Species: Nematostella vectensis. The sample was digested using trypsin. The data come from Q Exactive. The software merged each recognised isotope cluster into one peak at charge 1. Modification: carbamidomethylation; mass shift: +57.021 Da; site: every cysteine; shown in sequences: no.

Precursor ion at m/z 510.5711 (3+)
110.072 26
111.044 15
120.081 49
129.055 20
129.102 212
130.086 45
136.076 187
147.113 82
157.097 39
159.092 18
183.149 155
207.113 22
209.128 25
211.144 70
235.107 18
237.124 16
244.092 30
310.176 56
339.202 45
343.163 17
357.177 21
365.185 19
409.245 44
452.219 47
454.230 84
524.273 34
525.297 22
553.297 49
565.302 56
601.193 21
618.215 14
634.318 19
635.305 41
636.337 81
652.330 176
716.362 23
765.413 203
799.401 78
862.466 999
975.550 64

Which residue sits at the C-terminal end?
K, lysine.

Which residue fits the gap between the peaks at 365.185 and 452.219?
The match is serine (S): gap 87.034, residue mass 87.032.

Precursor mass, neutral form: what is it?
By the relation M = (m/z − 1.00728) × 3, M is 1528.691 Da.

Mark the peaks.
129.102,y1-18
130.086,y1-17
136.076,imm. Y
147.113,y1
244.092,b2
357.177,int(GDAI)
365.185,y3
452.219,y4
565.302,y5
601.193,b6-17
618.215,b6
636.337,y6
799.401,y7

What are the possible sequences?
ENMGDAIYALSSMK
ID confidence: 99%

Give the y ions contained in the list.
y1, y3, y4, y5, y6 and y7.

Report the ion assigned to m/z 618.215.
The peak at m/z 618.215 is the ion b6, which here means the first 6 residues (ENMGDA), charge 1+.

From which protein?
H(+)-transporting two-sector ATPase (NEMVEDRAFT_v1g246966, A7SRN1), residues 570 to 583.

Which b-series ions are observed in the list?
b2 and b6.